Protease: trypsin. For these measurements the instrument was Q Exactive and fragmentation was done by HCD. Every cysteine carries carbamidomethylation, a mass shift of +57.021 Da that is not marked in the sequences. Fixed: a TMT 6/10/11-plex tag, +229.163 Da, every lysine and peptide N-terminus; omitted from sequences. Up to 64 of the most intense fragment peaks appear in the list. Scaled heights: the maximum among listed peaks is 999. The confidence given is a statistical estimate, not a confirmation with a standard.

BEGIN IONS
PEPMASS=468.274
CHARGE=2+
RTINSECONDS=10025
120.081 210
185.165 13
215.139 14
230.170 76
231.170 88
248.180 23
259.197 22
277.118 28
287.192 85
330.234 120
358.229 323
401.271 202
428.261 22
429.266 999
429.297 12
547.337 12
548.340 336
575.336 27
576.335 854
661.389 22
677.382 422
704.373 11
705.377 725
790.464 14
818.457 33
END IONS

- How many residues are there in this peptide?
  Residue count: 7.

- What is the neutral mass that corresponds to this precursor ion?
  In daltons, 934.533, from (m/z − 1.00728) × 2.

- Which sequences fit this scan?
  GAAFELV
Confidence: very high, 99%

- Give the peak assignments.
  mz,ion
120.081,imm F
230.170,cleaved tag
231.170,y2
259.197,a1
277.118,int. FE
287.192,b1
330.234,a2
358.229,b2
401.271,a3
429.266,b3
548.340,a4
576.335,b4
677.382,a5
705.377,b5
790.464,a6
818.457,b6

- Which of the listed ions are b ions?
  b1, b2, b3, b4, b5 and b6.